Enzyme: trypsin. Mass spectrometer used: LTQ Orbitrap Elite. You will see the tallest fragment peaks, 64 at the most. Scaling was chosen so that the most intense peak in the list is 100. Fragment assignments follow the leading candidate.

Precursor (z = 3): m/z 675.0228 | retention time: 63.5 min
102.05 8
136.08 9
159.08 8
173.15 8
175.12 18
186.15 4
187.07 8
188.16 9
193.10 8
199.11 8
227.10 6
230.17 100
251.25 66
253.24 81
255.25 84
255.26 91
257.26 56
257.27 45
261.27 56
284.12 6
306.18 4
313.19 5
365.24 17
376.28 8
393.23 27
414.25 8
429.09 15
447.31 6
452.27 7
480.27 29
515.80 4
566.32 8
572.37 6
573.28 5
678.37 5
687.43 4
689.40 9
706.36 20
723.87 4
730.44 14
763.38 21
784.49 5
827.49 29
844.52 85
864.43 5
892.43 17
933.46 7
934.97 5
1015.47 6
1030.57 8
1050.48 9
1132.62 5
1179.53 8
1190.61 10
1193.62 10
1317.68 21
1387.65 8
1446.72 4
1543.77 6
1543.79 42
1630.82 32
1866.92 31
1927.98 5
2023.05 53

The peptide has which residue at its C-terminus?
Arginine (R)

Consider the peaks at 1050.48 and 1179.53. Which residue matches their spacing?
With a residue mass of 129.04, glutamate (E) matches the gap of 129.05.

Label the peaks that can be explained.
175.12 is y1 +R | 844.52 is y6 | 1030.57 is y8 +GE | 515.80 is y8++ | 566.32 is y9++ +T | 1317.68 is y11 +GE | 1446.72 is y12 +E | 723.87 is y12++ | 1543.79 is y13 +P | 1630.82 is y14 +S | 393.23 is b1 +[TMT6plex]-Y | 480.27 is b2 +S | 706.36 is b4 +PE | 763.38 is b5 +G | 892.43 is b6 +E | 1050.48 is b8 +TG | 1179.53 is b9 +E | 572.37 is y3-NH3 | 730.44 is y5-NH3 | 827.49 is y6-NH3 | 414.25 is y6-NH3++ | 365.24 is a1 | 452.27 is a2 | 678.37 is a4 | 864.43 is a6 | 2023.05 is parent | 284.12 is int. PEG | 102.05 is Imm-E | 136.08 is Imm-Y | 230.17 is whole tag

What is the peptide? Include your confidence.
#1 [TMT6plex]-YSPEGETGEPGTGK[TMT6plex]R | high, 99%

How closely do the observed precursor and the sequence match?
Compared with the calculated m/z (675.0214), the error amounts to +2.1 ppm.